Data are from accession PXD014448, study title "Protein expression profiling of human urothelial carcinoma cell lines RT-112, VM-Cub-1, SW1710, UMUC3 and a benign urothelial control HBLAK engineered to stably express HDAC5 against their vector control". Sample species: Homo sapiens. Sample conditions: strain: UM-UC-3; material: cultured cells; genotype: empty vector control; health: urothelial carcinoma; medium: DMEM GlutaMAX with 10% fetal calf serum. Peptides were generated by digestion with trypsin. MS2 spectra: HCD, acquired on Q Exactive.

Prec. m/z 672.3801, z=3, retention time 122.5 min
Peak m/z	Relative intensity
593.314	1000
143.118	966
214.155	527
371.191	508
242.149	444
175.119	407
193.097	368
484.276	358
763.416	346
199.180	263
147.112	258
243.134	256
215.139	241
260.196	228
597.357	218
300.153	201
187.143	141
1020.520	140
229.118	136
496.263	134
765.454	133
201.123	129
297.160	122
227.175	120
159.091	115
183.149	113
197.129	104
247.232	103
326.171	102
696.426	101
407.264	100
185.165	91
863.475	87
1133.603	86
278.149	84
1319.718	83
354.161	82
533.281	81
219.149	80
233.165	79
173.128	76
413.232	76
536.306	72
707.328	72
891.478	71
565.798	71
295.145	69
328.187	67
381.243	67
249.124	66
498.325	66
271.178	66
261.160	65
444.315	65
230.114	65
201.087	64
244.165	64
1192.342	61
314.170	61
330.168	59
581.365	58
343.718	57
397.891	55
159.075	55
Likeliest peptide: (cam)-LAELLVSVLEQGLPPSHR
Reliability: likely, 75%
Close rivals: something else - long shot, 25%
Peaks accounted for:
143.118	a1
175.119	y1
199.180	internal LL-CO
201.087	internal AE
214.155	a2
215.139	internal EL-CO
227.175	internal LL
242.149	b2
243.134	internal EL
297.160	y5^2
314.170	internal AEL
371.191	b3
484.276	b4
496.263	y4
593.314	y5
597.357	b5
696.426	b6
763.416	y7
765.454	b7-H2O
891.478	y8
1020.520	y9
1133.603	y10